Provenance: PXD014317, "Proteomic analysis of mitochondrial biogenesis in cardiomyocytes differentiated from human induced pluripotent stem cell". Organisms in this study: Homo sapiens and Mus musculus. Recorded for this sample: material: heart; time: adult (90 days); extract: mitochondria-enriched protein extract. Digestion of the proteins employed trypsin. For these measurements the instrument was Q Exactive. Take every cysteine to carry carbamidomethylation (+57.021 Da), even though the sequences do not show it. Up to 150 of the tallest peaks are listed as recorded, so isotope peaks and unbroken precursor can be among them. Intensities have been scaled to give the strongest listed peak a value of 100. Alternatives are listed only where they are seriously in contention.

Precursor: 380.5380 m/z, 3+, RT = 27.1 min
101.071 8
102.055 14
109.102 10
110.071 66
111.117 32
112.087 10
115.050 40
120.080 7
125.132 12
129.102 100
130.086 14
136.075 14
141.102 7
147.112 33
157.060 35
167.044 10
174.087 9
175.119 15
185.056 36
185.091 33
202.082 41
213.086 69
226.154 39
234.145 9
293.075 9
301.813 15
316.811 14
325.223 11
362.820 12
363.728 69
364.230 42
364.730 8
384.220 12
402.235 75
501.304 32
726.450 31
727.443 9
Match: SNPDPKVPASK (0.99)
PTMs: none; Elemental formula: C49H82N14O17; Monoisotopic mass: 1138.5982 Da; Share of listed intensity explained: 52%; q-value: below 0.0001; Protein: Medium-chain specific acyl-CoA dehydrogenase, mitochondrial (Acadm, P45952); Neutral mass: 1138.592 Da; Residues the ladder does not order: S1-N2, P3-D4, P5-K6, P8-A9
What each peak is: y1 at 147.112, y2 at 234.145, y4 at 402.235, y5 at 501.304, y7 at 726.450, y7++ at 363.728, b2 at 202.082, y1-H2O at 129.102, y1-NH3 at 130.086, y4-H2O at 384.220, b2-NH3 at 185.056, a2 at 174.087, internal PKV at 325.223, y7++ iso1 at 364.230, y7++ iso2 at 364.730